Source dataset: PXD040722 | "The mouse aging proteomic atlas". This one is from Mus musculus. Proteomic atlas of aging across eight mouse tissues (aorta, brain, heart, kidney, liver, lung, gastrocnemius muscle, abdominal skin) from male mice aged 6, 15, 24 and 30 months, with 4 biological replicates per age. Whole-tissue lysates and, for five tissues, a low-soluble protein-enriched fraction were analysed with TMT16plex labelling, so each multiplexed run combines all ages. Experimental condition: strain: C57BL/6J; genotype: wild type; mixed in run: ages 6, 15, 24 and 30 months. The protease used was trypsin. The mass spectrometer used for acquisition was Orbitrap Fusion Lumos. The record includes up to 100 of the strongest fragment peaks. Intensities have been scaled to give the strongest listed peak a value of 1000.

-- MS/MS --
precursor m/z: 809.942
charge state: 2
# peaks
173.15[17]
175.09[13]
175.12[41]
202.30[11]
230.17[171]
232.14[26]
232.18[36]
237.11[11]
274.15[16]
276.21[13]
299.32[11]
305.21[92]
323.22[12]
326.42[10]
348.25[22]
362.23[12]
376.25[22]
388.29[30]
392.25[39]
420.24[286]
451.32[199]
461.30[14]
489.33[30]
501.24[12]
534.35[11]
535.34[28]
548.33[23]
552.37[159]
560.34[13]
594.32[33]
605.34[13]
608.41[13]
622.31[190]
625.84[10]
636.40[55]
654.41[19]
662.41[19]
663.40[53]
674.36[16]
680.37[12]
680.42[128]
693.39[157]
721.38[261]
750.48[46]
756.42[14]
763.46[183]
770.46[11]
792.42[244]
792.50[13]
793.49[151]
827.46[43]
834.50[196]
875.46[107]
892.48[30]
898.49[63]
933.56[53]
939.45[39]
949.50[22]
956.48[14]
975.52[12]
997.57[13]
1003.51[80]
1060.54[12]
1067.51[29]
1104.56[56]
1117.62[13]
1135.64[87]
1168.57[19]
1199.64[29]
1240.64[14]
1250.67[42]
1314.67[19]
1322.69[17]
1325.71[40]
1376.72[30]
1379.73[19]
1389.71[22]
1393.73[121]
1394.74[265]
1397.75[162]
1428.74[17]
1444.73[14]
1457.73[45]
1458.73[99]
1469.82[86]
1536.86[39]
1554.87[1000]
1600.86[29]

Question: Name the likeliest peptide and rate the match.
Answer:
1) [TMTpro]-DW[Oxidation]VAM[Oxidation]QTK[TMTpro] [0.90]

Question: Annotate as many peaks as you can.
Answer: y1 451.32, y2 552.37, y3 680.42, y4 827.46, y5 898.49, y7 1199.64, b1 420.24, b2 622.31, b3 721.38, b4 792.42, b5 939.45, b6 1067.51, b7 1168.57, y2-H2O 534.35, y2-NH3 535.34, y3-H2O 662.41, y3-NH3 663.40, y4-CH4SO 763.46, y5-CH4SO 834.50, y6-CH4SO 933.56, y7-CH4SO 1135.64, b5-CH4SO 875.46, b6-CH4SO 1003.51, b7-CH4SO 1104.56, a1 392.25, a2 594.32, a3 693.39, tag ion 305.21

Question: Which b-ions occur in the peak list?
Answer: b1, b2, b3, b4, b5, b6 and b7.

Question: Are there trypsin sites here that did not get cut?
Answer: Missed sites: 0.

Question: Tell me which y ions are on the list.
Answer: y1, y2, y3, y4, y5 and y7.